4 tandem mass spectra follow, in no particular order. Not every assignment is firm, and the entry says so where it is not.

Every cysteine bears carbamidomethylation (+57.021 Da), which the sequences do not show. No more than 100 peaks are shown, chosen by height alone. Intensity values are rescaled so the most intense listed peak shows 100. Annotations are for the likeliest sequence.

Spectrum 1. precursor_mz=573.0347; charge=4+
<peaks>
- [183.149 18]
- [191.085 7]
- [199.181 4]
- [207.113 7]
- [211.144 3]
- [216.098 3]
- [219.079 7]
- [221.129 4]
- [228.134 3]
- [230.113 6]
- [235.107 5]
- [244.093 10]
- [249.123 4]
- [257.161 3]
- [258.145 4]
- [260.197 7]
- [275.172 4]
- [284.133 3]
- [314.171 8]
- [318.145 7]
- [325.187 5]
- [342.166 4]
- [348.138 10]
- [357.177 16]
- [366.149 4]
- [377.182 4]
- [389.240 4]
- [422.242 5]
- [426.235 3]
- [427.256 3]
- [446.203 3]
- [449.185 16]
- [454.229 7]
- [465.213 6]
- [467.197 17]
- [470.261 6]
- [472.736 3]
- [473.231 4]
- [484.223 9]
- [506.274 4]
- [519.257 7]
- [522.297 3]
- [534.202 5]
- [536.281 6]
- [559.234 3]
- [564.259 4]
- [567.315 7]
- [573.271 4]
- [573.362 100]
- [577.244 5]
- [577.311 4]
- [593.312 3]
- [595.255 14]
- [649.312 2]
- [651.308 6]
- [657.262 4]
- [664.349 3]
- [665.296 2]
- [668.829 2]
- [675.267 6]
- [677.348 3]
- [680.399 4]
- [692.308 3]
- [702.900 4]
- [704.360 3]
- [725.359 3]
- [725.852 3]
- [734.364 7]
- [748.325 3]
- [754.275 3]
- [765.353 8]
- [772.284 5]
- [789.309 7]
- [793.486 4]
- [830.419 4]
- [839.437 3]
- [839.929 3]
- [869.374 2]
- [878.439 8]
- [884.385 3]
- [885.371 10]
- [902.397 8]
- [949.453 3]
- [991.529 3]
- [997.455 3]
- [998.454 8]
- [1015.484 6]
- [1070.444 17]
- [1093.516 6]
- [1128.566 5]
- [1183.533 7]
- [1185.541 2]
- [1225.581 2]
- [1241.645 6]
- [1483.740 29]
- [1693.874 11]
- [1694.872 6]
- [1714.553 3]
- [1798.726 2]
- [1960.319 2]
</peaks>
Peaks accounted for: y2 (275.172), y3 (422.242), y4 (536.281), y5 (675.267), y6 (789.309), y7 (902.397), y8 (1015.484), y9 (1128.566), y10 (1241.645), b2 (219.079), b3 (366.149), b4 (467.197), b5 (595.255), b6 (692.308), y2-H2O (257.161), y2-NH3 (258.145), y4-NH3 (519.257), y5-H2O (657.262), y6-NH3 (772.284), y7-H2O (884.385), y7-NH3 (885.371), y8-NH3 (998.454), y12-NH3++ (734.364), y14-NH3++ (839.437), b3-H2O (348.138), b4-H2O (449.185), b5-H2O (577.244), a2 (191.085), internal-PIN (325.187), internal-INE (357.177), internal-FTQ (377.182), internal-PINE (454.229), internal-INEI (470.261), internal-PINEI (567.315), internal-PINEIL (680.399)
Likeliest peptide: MSFTQPINEILILNDNFQK with an aluminium ion in place of three protons (+23.958 Da) (unlocalised)
Conf.: 0.90
Protein match: Nucleoporin NUP82 (NUP82, P40368)

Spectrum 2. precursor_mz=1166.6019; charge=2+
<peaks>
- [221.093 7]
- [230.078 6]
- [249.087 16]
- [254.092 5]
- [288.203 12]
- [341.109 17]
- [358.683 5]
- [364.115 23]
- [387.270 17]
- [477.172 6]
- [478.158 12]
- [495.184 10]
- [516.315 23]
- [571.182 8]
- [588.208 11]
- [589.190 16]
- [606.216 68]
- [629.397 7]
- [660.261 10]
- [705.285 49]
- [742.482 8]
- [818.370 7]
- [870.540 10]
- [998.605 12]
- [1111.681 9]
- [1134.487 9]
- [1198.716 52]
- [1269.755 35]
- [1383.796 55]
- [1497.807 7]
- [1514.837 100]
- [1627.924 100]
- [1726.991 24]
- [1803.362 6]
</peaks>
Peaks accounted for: y2 (288.203), y3 (387.270), y4 (516.315), y5 (629.397), y6 (742.482), y7 (870.540), y8 (998.605), y9 (1111.681), y10 (1198.716), y11 (1269.755), y12 (1383.796), y13 (1514.837), y14 (1627.924), y15 (1726.991), b2 (249.087), b3 (364.115), b4 (478.158), b5 (606.216), b6 (705.285), b7 (818.370), b10 (1134.487), y13-NH3 (1497.807), b5-H2O (588.208), b5-NH3 (589.190), a2 (221.093), internal-DN (230.078)
Likeliest peptide: (fo)-GYDNQVIMNASLQQLIEVLR
Conf.: 0.80

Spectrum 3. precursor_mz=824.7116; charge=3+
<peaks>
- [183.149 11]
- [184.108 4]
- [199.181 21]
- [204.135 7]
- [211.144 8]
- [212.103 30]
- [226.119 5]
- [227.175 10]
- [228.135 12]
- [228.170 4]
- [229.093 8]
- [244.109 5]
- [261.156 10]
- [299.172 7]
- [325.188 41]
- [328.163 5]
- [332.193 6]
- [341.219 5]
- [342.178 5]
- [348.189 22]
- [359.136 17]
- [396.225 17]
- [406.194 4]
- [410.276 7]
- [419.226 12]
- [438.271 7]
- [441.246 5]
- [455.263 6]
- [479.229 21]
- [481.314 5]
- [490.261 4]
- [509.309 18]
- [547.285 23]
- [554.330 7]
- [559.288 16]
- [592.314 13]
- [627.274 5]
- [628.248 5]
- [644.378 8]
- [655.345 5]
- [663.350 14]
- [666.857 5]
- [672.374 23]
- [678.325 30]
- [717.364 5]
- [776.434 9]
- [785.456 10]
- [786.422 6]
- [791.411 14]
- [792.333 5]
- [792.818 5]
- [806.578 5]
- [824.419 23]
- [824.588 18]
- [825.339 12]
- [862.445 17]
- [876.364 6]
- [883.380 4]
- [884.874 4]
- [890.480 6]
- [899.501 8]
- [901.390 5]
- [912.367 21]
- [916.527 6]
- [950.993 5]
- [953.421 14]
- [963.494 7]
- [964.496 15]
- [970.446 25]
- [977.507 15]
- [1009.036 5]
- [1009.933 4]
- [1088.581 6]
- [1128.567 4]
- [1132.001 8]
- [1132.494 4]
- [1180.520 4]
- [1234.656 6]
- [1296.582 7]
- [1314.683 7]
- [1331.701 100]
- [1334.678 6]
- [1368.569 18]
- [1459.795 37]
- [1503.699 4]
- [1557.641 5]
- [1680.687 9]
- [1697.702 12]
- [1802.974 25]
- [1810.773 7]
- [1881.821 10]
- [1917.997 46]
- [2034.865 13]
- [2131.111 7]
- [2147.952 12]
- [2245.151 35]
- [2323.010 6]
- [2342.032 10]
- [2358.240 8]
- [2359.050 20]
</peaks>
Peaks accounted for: y2 (261.156), y3 (348.189), y4 (479.229), y5 (592.314), y6 (663.350), y7 (776.434), y8 (890.480), y9 (977.507), y17 (2034.865), y18 (2147.952), y20 (2359.050), b2 (211.144), b3 (325.188), b4 (438.271), b5 (509.309), b6 (672.374), b7 (785.456), b8 (899.501), y11-H2O++ (628.248), y20-NH3 (2342.032), b6-NH3 (655.345), a2 (183.149), a4 (410.276), a5 (481.314), a6 (644.378), internal-NLA (299.172), internal-PNLA (396.225), internal-PNLAY (559.288)
Likeliest peptide: IPNLAYINWNDQSNLALMSNK plus an iron(III) ion in place of three protons (+52.911 Da), site not determined
Conf.: 0.90
Protein match: Nucleoporin NUP82 (NUP82, P40368)

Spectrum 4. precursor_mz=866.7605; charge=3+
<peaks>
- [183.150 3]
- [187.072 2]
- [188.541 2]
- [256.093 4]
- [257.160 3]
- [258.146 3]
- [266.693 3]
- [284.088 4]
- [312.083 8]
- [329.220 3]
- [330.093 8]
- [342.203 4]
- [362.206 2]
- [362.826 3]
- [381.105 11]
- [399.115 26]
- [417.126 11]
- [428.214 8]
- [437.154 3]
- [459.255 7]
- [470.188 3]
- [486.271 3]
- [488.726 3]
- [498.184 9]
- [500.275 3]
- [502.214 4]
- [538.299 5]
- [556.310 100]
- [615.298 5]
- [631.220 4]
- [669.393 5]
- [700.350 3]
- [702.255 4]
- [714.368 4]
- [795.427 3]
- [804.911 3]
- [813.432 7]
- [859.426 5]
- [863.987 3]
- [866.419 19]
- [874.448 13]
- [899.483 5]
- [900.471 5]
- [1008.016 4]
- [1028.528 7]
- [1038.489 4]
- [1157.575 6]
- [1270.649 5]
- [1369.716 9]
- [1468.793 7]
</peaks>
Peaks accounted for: y3 (362.206), y4 (459.255), y5 (556.310), y6 (669.393), y8 (899.483), y9 (1028.528), y10 (1157.575), y11 (1270.649), y12 (1369.716), y13 (1468.793), b3 (330.093), b4 (417.126), b6 (631.220), b7 (702.255), y2-H2O (257.160), y2-NH3 (258.146), y5-H2O (538.299), b3-H2O (312.083), b4-H2O (399.115), b5-H2O (498.184), internal-GE (187.072), internal-DLL (342.203)
Likeliest peptide: (fo)-DGESVDASDLLVVLEEETLPPSQK
Conf.: 0.85
Modified residues: formylation on the N-terminus
Mass error: +0.0 ppm
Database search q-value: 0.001
Protein match: Pyruvate carboxylase 2 (PYC2, P32327)

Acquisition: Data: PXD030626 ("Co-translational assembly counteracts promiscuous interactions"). Organism of origin: Saccharomyces cerevisiae. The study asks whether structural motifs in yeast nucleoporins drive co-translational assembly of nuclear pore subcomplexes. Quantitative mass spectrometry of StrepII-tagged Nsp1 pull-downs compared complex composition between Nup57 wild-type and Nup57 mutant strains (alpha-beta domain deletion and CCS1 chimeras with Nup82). For digestion, trypsin was used. The instrument was Orbitrap Fusion Lumos. Processing: isotope clusters collapsed and converted to charge 1; other peaks left as measured.